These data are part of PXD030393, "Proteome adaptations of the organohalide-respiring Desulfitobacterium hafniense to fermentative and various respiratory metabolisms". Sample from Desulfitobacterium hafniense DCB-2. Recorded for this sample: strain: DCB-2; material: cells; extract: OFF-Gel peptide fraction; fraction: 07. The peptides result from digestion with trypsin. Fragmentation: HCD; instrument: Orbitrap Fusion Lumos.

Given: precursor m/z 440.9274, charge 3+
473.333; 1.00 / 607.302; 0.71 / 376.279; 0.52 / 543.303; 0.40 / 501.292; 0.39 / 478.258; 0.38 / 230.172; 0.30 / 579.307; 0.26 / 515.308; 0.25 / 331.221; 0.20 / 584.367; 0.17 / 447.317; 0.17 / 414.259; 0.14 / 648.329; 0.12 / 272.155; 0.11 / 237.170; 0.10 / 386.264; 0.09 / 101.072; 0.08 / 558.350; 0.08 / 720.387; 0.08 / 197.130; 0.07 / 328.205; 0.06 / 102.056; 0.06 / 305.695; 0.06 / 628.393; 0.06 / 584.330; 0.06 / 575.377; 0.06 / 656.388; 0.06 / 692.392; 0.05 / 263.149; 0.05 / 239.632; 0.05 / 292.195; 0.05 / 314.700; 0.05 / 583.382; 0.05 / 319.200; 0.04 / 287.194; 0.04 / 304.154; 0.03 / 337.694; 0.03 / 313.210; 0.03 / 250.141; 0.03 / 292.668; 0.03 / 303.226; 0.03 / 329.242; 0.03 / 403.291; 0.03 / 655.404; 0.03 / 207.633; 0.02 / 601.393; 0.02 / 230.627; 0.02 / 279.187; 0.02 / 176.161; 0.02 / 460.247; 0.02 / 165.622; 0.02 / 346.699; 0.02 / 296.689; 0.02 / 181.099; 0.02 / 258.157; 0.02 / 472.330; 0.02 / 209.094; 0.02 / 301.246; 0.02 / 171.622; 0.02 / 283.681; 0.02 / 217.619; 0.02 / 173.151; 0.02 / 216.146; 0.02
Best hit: [TMT6plex]-TM[Oxidation]EIQPK[TMT6plex]
Assignment confidence: firm
Lower-ranked matches: none
Mods: a TMT 6/10/11-plex tag on the N-terminus, oxidation on M2 and a TMT 6/10/11-plex tag on K7
Calculated mass: 1319.7525 Da
Intensity explained: 65%
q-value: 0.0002
From protein: 60 kDa inner membrane insertion protein (Dhaf_4959, B8G0L5)
Position in protein: 56-62
Order taken from the database: none
Assigned peaks: 376.279 y1, 473.333 y2, 237.170 y2++, 601.393 y3, 331.221 b1, 478.258 b2, 607.302 b3, 720.387 b4, 583.382 y3-H2O, 584.367 y3-NH3, 414.259 b2-CH4SO, 460.247 b2-H2O, 543.303 b3-CH4SO, 656.388 b4-CH4SO, 303.226 a1, 579.307 a3, 692.392 a4, 101.072 Imm-Q, 102.056 Imm-E, 230.172 intact tag